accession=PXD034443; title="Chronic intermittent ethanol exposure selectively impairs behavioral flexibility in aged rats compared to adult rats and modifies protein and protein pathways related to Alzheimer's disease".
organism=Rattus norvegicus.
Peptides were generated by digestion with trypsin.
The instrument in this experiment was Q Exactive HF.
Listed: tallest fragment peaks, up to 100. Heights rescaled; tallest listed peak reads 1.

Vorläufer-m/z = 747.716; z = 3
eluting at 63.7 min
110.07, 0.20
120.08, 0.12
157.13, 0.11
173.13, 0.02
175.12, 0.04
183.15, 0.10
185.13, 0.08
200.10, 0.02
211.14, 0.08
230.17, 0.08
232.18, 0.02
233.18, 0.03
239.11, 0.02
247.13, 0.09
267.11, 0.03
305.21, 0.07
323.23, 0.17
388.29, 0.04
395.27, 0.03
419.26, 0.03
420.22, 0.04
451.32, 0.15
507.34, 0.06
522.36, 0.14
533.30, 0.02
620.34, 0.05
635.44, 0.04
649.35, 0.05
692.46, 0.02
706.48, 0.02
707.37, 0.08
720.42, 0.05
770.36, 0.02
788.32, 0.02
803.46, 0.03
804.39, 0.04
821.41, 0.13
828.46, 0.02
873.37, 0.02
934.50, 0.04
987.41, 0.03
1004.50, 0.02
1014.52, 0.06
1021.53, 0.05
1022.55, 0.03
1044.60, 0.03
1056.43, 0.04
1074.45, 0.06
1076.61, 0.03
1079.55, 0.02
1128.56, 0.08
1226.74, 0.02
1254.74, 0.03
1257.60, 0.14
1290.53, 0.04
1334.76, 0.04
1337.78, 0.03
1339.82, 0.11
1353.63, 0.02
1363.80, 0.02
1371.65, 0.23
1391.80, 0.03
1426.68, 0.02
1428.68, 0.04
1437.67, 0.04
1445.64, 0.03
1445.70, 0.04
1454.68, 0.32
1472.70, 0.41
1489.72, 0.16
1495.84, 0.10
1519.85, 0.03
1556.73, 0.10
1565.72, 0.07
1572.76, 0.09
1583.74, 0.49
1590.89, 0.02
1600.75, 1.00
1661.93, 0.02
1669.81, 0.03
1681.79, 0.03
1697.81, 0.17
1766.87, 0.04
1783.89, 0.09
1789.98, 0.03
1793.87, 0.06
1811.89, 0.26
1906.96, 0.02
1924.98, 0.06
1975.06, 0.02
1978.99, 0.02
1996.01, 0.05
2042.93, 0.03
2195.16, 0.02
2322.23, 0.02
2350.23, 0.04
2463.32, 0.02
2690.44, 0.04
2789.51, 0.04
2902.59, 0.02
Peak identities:
* 247.13 = y2
* 267.11 = b2
* 828.46 = b4
* 1014.52 = b6
* 1128.56 = b7
* 1257.60 = b8
* 1371.65 = b9
* 1472.70 = b10
* 1600.75 = b11
* 1697.81 = b12
* 1353.63 = b9-H2O
* 1454.68 = b10-H2O
* 1583.74 = b11-NH3
* 1793.87 = b13-NH3
* 1906.96 = b14-NH3
* 239.11 = a2
* 1572.76 = a11
* 1669.81 = a12
* 157.13 = int LA-CO
* 183.15 = int PL-CO
* 185.13 = int LA
* 211.14 = int PL
* 395.27 = int PLLA
* 110.07 = H immonium
* 305.21 = intact tag
Peptide candidates:
- HEEK(tmtpro)GENENTQPLLALD - almost certain
Mods: a TMTpro tag on K4; Molecular formula: C89[13C]7H154N24[15N]2O35; Intensity explained: 52%; Bonds covered: 10 of 16; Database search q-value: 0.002; Protein's organism: Rattus norvegicus; Precursor neutral mass: 2240.126 Da